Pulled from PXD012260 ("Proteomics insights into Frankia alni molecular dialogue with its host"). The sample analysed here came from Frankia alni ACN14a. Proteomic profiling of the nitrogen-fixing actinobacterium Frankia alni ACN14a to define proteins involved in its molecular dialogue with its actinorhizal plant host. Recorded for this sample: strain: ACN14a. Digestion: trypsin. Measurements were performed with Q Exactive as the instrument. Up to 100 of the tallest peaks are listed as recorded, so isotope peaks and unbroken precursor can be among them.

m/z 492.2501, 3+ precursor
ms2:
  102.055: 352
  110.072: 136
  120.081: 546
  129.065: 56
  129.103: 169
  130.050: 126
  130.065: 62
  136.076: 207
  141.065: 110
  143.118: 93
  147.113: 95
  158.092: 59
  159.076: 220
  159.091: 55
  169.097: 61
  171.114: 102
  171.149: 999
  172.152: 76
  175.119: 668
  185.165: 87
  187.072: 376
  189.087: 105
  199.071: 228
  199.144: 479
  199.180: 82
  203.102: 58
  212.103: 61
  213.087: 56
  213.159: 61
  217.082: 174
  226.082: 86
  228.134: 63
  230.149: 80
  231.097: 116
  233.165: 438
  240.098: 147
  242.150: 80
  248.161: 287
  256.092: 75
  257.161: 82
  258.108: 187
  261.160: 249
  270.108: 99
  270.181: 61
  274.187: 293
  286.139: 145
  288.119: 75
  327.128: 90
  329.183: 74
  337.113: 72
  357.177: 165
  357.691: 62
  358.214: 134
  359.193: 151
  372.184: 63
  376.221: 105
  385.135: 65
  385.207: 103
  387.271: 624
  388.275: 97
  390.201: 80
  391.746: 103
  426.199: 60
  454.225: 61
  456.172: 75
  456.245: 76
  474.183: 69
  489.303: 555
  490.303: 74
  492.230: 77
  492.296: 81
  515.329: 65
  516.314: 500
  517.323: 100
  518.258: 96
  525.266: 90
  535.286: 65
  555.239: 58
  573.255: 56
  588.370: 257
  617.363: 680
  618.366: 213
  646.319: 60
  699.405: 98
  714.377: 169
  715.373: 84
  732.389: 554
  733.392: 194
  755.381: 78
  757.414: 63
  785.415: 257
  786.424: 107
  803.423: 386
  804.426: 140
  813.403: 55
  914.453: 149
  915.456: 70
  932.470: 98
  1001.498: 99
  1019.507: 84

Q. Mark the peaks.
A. 102.055: immonium E | 141.065: AS-H2O internal | 143.118: VA-CO internal | 158.092: y(1)-NH3 | 159.076: AS internal | 171.114: VA internal | 171.149: a(2) | 172.152: a(2) isotope | 175.119: y(1) | 185.165: LV-CO internal | 187.072: AD internal | 189.087: SE-CO internal | 199.071: SE-H2O internal | 199.144: b(2) | 203.102: TE-CO internal | 213.087: TE-H2O internal | 213.159: LV internal | 217.082: SE internal | 231.097: TE internal | 257.161: y(2)-NH3 | 258.108: ADA internal | 270.108: ASE-H2O internal | 270.181: b(3) | 274.187: y(2) | 286.139: VAD internal | 288.119: ASE internal | 357.177: VADA internal | 357.691: y(6)-H2O++ | 385.207: b(4) | 387.271: y(3) | 388.275: y(3) isotope | 456.245: b(5) | 516.314: y(4) | 525.266: b(6)-H2O | 617.363: y(5) | 618.366: y(5) isotope | 714.377: y(6)-H2O | 732.389: y(6) | 733.392: y(6) isotope | 785.415: y(7)-H2O | 786.424: y(7)-H2O isotope | 803.423: y(7) | 804.426: y(7) isotope | 914.453: y(8)-H2O | 915.456: y(8)-H2O isotope | 932.470: y(8) | 1001.498: y(9)-H2O | 1019.507: y(9)

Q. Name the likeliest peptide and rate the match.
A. VVADASEADTELVR
Confidence in the match: confident

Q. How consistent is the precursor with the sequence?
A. We calculate m/z 492.2510, so the error is -1.8 ppm.

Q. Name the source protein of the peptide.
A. Zinc-binding oxidoreductase (FRAAL1683, Q0RQ40), residues 171 to 184.

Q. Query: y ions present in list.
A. y1, y2, y3, y4, y5, y6, y7, y8 and y9.

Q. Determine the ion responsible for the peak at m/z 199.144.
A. You are looking at b(2) at m/z 199.144, which corresponds to the first 2 residues (VV), charge 1+.